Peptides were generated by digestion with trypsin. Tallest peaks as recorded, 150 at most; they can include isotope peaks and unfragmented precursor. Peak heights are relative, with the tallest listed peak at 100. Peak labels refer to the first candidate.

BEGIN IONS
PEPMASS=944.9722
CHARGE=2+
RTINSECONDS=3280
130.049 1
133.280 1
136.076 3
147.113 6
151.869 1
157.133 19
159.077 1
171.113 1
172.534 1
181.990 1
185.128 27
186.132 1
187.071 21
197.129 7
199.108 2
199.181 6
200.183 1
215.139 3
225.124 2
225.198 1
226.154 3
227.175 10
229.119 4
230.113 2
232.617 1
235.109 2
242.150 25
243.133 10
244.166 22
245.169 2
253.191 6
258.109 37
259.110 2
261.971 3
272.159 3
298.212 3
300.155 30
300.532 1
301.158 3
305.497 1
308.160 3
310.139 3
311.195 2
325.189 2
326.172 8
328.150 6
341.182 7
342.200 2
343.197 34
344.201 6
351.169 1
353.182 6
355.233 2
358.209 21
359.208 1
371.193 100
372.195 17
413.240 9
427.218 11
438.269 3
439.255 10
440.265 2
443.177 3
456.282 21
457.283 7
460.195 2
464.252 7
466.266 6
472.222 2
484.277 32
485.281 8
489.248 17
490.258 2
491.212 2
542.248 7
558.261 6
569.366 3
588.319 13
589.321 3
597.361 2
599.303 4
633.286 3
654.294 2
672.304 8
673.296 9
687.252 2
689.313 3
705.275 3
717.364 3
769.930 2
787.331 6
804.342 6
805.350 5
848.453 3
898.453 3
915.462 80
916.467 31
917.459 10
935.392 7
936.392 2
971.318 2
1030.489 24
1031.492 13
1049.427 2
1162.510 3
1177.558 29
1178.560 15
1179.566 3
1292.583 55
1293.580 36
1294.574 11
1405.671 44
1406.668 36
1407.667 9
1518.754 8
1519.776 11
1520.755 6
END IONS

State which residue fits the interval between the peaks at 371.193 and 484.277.
Peak-to-peak difference 113.084; matches leucine or isoleucine (L/I), residue mass 113.084.

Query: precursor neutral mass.
The neutral mass is 1887.930 Da, from (m/z − 1.00728) × 2.

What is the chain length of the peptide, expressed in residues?
It has 17 residues.

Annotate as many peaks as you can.
147.113: y1 +K, 244.166: y2 +P, 358.209: y3 +N, 489.248: y4 +M, 588.319: y5 +V, 717.364: y6 +E, 464.252: y8(2+) +PI, 1405.671: y12, 1518.754: y13 +I, 185.128: b2 +IA, 242.150: b3 +G, 371.193: b4 +E, 484.277: b5 +I, 226.154: y2-H2O, 341.182: y3-NH3, 472.222: y4-NH3, 353.182: b4-H2O, 466.266: b5-H2O, 157.133: a2, 343.197: a4, 456.282: a5, 258.109: int. AGE, 300.155: int. GEI, 326.172: int. DPI, 342.200: int. IEV, 439.255: int. PIEV, 186.132: b2 M+1, 245.169: y2 M+1, 259.110: int. AGE M+1, 301.158: int. GEI M+1, 344.201: a4 M+1, 359.208: y3 M+1, 372.195: b4 M+1, 440.265: int. PIEV M+1, 457.283: a5 M+1, 485.281: b5 M+1, 490.258: y4 M+1, 589.321: y5 M+1, 1406.668: y12 M+1, 1407.667: y12 M+2, 1519.776: y13 M+1, 1520.755: y13 M+2

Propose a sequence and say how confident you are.
1. IAGEITDFDPIEVMNPK (0.99)

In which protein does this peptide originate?
3-oxoacyl-[acyl-carrier-protein] synthase 2 (RGC53_01355, A0AAW8XBK7, Helicobacter pylori), residues 48 to 64.